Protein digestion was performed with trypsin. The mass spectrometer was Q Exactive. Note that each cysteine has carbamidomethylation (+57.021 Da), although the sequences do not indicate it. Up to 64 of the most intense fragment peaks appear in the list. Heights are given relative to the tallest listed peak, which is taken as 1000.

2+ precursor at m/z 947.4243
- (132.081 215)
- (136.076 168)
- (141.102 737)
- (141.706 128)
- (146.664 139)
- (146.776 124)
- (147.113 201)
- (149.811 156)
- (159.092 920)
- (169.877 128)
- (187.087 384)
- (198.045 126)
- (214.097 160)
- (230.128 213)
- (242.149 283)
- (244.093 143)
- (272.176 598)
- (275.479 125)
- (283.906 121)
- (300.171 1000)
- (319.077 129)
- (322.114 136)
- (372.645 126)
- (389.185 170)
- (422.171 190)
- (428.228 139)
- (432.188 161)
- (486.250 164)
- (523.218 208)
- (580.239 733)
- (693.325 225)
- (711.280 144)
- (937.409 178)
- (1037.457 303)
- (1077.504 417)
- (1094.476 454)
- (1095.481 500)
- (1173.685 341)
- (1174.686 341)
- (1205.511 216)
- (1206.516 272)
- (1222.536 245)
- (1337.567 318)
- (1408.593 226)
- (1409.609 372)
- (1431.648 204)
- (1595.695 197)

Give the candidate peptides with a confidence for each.
LWWADQGTDQIGTCDK, very high, 99%

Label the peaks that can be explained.
147.113 = y1 | 422.171 = y3 | 523.218 = y4 | 580.239 = y5 | 693.325 = y6 | 1037.457 = y9 | 1094.476 = y10 | 1222.536 = y11 | 1337.567 = y12 | 1408.593 = y13 | 300.171 = b2 | 486.250 = b3 | 1205.511 = y11-17 | 272.176 = a2 | 242.149 = int. QI | 244.093 = int. DQ | 432.188 = int. IGTC | 159.092 = imm W | 1095.481 = y10 iso1 | 1206.516 = y11-17 iso1

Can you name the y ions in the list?
y1, y3, y4, y5, y6, y9, y10, y11, y12 and y13.

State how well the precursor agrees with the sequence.
Calc. m/z 947.4254, error -1.2 ppm.

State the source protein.
EGF-like domain-containing protein (LOC127371502, A0A8C4HG93), residues 1804 to 1819; the same sequence is also encoded elsewhere (other genes: 1).

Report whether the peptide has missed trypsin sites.
No, none.